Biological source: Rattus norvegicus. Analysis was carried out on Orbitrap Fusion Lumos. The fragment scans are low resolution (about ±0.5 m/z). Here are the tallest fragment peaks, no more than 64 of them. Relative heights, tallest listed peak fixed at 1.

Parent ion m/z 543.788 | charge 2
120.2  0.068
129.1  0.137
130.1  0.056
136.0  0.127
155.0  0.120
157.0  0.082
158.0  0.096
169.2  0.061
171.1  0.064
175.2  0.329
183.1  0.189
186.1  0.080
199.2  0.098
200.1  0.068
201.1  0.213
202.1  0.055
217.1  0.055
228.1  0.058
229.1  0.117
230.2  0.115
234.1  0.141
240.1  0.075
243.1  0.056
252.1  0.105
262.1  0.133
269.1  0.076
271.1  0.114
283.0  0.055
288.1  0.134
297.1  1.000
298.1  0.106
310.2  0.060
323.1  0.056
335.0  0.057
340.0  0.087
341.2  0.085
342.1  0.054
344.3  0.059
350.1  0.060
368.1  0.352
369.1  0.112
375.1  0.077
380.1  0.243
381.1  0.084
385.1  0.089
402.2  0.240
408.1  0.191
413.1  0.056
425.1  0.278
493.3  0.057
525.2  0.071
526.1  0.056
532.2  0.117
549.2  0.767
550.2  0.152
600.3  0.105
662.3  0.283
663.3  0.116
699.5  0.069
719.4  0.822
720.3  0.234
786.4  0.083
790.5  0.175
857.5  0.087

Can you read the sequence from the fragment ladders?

Precursor m/z 543.788 at 2+ works out to 1085.561 Da neutral mass.

Starting from water plus a proton (19.018), the y series reads from the C-terminus:
y1 175.2: +156.2 = R
y2 288.1: +112.9 = L/I
y3 402.2: +114.1 = N
y4 549.2: +147.0 = F
y5 662.3: +113.1 = L/I
y6 719.4: +57.1 = G
y7 790.5: +71.1 = A
Difference between MH+ and the last y ion: 296.1 = unidentified residues

We read the b series from the N-terminus, starting from a proton (1.007):
b 183.1: +182.1 = unidentified residues
b 297.1: +114.0 = N
b 368.1: +71.0 = A
b 425.1: +57.0 = G

Together the steps give [182.1 Da]NAGLFNLR, with each open stretch written as its mass. L = Leu or Ile.

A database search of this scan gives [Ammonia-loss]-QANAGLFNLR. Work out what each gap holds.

182.1 = [Ammonia-loss]-QA (calculated 182.069)
Its calculated mass is 1085.562 Da, and the precursor gives 1085.561.

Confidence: very high, 99%
Ion assignments:
175.2  y(1)+
288.1  y(2)+
402.2  y(3)+
549.2  y(4)+
662.3  y(5)+
719.4  y(6)+
790.5  y(7)+
183.1  b(2)+
297.1  b(3)+
368.1  b(4)+
425.1  b(5)+
158.0  y(1)-NH3+
350.1  b(4)-H2O+
408.1  b(5)-NH3+
155.0  a(2)+
269.1  a(3)+
340.0  a(4)+
120.2  immonium F
369.1  b(4)+ isotope
550.2  y(4)+ isotope
663.3  y(5)+ isotope
720.3  y(6)+ isotope